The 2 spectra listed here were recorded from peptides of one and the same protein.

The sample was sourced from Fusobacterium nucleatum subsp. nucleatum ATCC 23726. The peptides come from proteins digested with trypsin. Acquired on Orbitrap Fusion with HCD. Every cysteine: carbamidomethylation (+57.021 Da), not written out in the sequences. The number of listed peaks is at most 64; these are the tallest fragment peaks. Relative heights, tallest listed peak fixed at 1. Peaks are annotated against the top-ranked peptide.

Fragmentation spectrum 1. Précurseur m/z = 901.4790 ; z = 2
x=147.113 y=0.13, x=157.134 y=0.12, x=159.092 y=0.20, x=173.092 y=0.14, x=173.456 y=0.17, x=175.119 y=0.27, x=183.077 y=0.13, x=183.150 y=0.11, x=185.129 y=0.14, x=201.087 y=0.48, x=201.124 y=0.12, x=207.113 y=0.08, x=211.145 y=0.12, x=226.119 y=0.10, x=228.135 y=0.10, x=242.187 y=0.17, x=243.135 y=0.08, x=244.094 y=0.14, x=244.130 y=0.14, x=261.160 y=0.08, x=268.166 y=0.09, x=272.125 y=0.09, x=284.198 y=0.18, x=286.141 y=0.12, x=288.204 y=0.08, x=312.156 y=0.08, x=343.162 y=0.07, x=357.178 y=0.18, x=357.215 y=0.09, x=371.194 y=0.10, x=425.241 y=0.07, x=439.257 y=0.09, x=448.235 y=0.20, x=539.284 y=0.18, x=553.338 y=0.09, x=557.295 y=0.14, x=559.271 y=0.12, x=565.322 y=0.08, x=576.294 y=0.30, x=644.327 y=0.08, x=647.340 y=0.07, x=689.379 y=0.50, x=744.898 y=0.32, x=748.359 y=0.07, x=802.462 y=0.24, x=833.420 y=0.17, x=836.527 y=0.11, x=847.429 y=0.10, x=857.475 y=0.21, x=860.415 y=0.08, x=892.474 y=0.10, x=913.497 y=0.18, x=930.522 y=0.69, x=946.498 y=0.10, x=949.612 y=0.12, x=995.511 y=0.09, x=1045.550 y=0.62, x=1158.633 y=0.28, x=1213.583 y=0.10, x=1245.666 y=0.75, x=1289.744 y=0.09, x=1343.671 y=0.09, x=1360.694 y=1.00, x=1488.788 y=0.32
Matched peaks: 175.119 [y1 +R], 288.204 [y2 +I], 448.235 [y3 +C], 576.294 [y4 +Q], 689.379 [y5 +L], 802.462 [y6 +I], 930.522 [y7 +Q], 1045.550 [y8 +D], 1158.633 [y9 +L], 1245.666 [y10 +S], 1360.694 [y11 +D], 1488.788 [y12 +K], 744.898 [y12^2], 201.087 [b2 +EA], 557.295 [b5 +IKD], 644.327 [b6 +S], 559.271 [y4-NH3], 913.497 [y7-NH3], 1343.671 [y11-NH3], 183.077 [b2-H2O], 425.241 [b4-NH3], 539.284 [b5-H2O], 173.092 [a2], 892.474 [precursor-H2O^2], 157.134 [int(AI-CO)], 185.129 [int(AI)], 201.124 [int(SL)], 242.187 [int(IK)], 244.094 [int(DQ)], 244.130 [int(KD)], 357.178 [int(LDQ)], 357.215 [int(IKD)]
Proposed peptide: EAIKDSLDQILQCIR
Confidence: secure

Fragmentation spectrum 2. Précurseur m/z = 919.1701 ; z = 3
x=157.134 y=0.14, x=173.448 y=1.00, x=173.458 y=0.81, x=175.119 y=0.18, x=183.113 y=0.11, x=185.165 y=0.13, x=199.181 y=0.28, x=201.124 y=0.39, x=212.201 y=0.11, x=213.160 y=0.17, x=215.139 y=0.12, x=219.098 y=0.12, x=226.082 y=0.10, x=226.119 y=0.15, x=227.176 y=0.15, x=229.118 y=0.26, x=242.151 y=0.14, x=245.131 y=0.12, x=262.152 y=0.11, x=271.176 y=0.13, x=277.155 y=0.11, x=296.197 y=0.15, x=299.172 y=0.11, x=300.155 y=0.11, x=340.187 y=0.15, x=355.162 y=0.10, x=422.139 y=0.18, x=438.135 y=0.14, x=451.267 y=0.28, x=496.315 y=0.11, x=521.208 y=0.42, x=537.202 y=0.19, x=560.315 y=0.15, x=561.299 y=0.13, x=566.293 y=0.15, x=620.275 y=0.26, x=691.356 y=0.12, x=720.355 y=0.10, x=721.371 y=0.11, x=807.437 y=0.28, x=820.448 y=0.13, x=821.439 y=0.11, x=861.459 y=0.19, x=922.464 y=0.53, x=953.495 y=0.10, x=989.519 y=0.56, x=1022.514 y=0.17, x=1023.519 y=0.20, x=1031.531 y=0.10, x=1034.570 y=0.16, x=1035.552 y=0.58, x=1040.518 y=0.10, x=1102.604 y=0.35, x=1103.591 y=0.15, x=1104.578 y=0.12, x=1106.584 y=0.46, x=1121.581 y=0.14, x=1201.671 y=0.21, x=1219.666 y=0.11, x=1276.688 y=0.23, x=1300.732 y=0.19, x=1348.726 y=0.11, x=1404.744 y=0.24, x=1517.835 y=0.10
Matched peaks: 175.119 [y1 +R], 451.267 [y3 +YL], 566.293 [y4 +D], 807.437 [y6 +QI], 922.464 [y7 +D], 1035.552 [y8 +L], 1106.584 [y9 +A], 1219.666 [y10 +L], 1276.688 [y11 +G], 1404.744 [y13 +GA], 1517.835 [y14 +I], 201.124 [b2 +VT], 953.495 [b9], 1040.518 [b10 +S], 271.176 [y2-NH3], 183.113 [b2-H2O], 296.197 [b3-H2O], 1022.514 [b10-H2O], 1121.581 [b11-H2O], 242.151 [int(IGA)], 299.172 [int(IGAG)], 300.155 [int(LAD)], 340.187 [int(PLE)], 1023.519 [b10-H2O iso1]
Proposed peptide: VTLADNPLESVVIGAGLALDQIDYLR
Confidence: secure

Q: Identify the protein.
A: Cell shape-determining protein MreB (ppx2, D5RB70).

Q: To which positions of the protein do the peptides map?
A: EAIKDSLDQILQCIR (253-267), VTLADNPLESVVIGAGLALDQIDYLR (310-335).

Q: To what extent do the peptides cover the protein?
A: Residues covered: 41; residues in the protein: 342; coverage: 12%.